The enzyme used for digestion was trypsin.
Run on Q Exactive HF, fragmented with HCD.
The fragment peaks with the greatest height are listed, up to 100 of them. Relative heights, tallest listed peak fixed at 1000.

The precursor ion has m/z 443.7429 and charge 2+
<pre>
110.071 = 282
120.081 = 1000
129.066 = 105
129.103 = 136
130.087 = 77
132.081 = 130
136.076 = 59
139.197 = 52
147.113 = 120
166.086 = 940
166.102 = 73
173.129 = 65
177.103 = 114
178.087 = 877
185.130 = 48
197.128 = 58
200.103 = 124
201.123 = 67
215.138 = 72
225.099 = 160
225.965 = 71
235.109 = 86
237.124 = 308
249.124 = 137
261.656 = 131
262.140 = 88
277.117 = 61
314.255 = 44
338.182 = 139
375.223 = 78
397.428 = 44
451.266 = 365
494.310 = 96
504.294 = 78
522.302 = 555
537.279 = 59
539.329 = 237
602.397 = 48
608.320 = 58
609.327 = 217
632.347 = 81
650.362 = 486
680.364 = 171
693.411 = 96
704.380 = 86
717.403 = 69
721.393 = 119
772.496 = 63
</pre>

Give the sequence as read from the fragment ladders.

The precursor at m/z 443.7429, charge 2+, has a neutral mass of 885.471 Da.

b series, read from the N-terminus, starting from a proton (1.007):
b2 225.099: +224.092 = perhaps H + S (order unknown)
b3 338.182: +113.083 = L/I
b4 451.266: +113.084 = L/I
b5 522.302: +71.036 = A
b6 650.362: +128.060 = Q
b7 721.393: +71.031 = A
Last b ion to whole peptide (MH+, less water): 147.07 = F

Combined: [224.092 Da]LLAQAF. These steps give only the mass of each gap. I and L are not distinguished.

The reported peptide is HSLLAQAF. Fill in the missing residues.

224.092: HS, 224.091 by calculation
Its calculated mass is 885.471 Da, and the precursor gives 885.471.

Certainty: very high, 99%
Fragment annotation: {"120.081": "Imm-F", "166.086": "y1", "522.302": "b5", "650.362": "b6", "451.266": "b4", "237.124": "y2", "110.071": "Imm-H", "225.099": "b2", "338.182": "b3", "261.656": "b5²⁺", "200.103": "internal AQ", "721.393": "b7", "494.310": "a5", "632.347": "b6-H2O", "504.294": "b5-H2O", "201.123": "internal SL", "173.129": "internal SL-CO", "185.130": "internal LA"}